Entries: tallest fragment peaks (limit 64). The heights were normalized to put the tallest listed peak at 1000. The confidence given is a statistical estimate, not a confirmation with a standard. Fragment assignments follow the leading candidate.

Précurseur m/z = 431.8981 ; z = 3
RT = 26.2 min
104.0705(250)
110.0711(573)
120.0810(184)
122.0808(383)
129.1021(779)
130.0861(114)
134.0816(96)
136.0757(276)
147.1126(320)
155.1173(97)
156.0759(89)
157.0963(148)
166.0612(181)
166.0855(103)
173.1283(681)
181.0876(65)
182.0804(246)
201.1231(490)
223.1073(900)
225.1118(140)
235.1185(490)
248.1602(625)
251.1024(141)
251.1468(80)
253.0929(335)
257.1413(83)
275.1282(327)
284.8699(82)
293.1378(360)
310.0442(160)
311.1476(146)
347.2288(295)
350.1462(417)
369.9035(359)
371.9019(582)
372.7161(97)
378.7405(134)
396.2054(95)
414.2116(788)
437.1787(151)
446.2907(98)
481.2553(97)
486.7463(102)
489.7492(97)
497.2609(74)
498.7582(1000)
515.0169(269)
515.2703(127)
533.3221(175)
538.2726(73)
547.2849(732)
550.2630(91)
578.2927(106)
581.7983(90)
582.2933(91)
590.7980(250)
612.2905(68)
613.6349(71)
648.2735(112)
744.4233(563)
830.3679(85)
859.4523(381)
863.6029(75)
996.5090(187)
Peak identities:
- 498.76: y(9)++
- 129.10: y(1)-H2O
- 547.28: y(10)++
- 173.13: a(2)
- 248.16: y(2)
- 110.07: imm(H)
- 744.42: y(7)
- 201.12: b(2)
- 235.12: PH internal
- 350.15: PHD internal
- 859.45: y(8)
- 253.09: HD internal
- 147.11: y(1)
- 347.23: y(3)
- 590.80: y(11)++
- 996.51: y(9)
- 437.18: SPHD internal
- 130.09: y(1)-NH3
- 648.27: PHDPNS internal
- 372.72: y(7)++
- 489.75: y(9)-H2O++
- 582.29: y(11)-NH3++
- 550.26: b(5)
- 581.80: y(11)-H2O++
Proposed peptide: LSPHDPNSVVTK [0.99]
Precursor error: +0.0 ppm
Intensity explained: 53%
Neutral mass: 1292.672 Da

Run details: Organism: Homo sapiens. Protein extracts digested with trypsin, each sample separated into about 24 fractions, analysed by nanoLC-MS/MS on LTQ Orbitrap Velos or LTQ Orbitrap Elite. Fragmentation mode: HCD.